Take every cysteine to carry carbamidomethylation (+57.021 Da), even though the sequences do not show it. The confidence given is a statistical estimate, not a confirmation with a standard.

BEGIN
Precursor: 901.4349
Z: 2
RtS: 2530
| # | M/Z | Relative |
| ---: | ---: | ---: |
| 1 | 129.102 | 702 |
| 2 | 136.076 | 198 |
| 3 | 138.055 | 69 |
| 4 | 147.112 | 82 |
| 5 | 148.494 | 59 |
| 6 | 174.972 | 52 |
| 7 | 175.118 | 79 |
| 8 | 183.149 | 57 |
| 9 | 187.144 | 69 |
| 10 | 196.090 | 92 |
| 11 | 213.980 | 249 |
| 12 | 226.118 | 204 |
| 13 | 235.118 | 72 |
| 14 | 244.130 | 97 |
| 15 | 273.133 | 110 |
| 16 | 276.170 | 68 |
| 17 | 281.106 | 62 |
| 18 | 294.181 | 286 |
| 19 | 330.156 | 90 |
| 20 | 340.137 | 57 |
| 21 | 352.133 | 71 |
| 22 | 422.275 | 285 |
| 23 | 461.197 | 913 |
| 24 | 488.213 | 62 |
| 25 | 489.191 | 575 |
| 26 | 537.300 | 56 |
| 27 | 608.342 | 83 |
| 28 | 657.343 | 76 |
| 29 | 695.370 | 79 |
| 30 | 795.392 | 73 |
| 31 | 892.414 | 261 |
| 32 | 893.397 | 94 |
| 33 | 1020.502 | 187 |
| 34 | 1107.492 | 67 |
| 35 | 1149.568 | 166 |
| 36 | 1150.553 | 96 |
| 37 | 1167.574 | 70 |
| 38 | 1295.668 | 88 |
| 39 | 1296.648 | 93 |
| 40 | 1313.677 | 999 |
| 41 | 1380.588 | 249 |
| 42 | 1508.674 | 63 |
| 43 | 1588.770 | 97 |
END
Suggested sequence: MGYHPGSYTLSADKFK
Reliability: confident
Formula: C82H120N20O24S | Monoisotopic mass: 1800.8505 Da | Precursor error: +2.6 ppm | Share of listed intensity explained: 72% | Backbone bonds with an ion: 8 of 15 | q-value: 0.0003 | Protein: Uncharacterized protein (DPMN_084086, A0A9D4BI99) | Protein positions: 70-85 | Organism: Dreissena polymorpha
Assignments:
129.102: y1-H2O
136.076: Imm-Y
147.112: y1
235.118: HP internal
244.130: DK internal
276.170: y2-H2O
294.181: y2
352.133: b3
422.275: y3
461.197: a4
489.191: b4
537.300: y4
608.342: y5
657.343: y12 2+
695.370: y6
892.414: p-H2O 2+
1107.492: b10
1295.668: y12-H2O
1296.648: y12-NH3
1313.677: y12
1380.588: b13
1508.674: b14

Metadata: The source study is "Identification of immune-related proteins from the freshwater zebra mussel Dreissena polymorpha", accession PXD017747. Sample: Dreissena polymorpha. Protease: trypsin. For these measurements the instrument was Q Exactive HF.